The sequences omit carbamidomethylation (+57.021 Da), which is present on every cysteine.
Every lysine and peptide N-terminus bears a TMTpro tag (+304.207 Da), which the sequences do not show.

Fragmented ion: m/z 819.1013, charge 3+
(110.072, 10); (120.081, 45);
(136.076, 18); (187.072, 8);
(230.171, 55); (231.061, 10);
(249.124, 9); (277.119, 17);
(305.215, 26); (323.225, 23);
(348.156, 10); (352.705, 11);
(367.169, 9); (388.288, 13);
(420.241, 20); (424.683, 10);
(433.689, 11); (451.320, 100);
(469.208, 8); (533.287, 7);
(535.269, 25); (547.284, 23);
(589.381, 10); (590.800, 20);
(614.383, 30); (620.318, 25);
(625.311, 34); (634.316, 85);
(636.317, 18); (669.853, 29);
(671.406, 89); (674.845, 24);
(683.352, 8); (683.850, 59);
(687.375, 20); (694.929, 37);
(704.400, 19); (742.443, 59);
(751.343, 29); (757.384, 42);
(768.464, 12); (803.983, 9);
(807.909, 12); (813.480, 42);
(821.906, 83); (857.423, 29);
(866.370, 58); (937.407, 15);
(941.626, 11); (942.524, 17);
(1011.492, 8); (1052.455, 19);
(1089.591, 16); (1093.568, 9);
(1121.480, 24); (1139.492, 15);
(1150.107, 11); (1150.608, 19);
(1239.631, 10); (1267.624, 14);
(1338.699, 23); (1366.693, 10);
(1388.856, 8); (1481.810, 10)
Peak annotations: y(1) +K 451.320; y(2) +Y 614.383; y(3) +G 671.406; y(4) +A 742.443; y(5) +A 813.480; y(6) +E 942.524; y(7) +F 1089.591; b(4) 704.400; b(4)++ 352.705; b(7) +PYE 1093.568; b(7)++ 547.284; b(8)++ +S 590.800; b(9) +S 1267.624; b(9)++ 634.316; b(10) +V 1366.693; b(10)++ 683.850; b(11)++ +F 757.384; b(12)++ +E 821.906; b(13)++ +A 857.423; b(4)-NH3 687.375; b(9)-H2O++ 625.311; b(10)-H2O++ 674.845; a(9) 1239.631; a(10) 1338.699; internal GE 187.072; internal FE-CO 249.124; internal FE 277.119; internal FEA 348.156; imm. F 120.081; imm. Y 136.076; tag ion 305.215
Best candidate: GRGEPYESSVFEAAGYK (almost certain)
Monoisotopic mass: 2454.2676 Da | Precursor mass error: +5.9 ppm | Share of listed intensity explained: 63% | Bonds covered: 11 of 16 | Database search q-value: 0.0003 | Observed mass: 2454.282 Da | Order taken from the database: G1-E4, P5-E7

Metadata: In terms of species, the sample is from Arabidopsis thaliana. Conditions of this sample: material: seedlings; medium: MS solid medium. The digesting enzyme was trypsin. Acquisition: HCD on Q Exactive HF.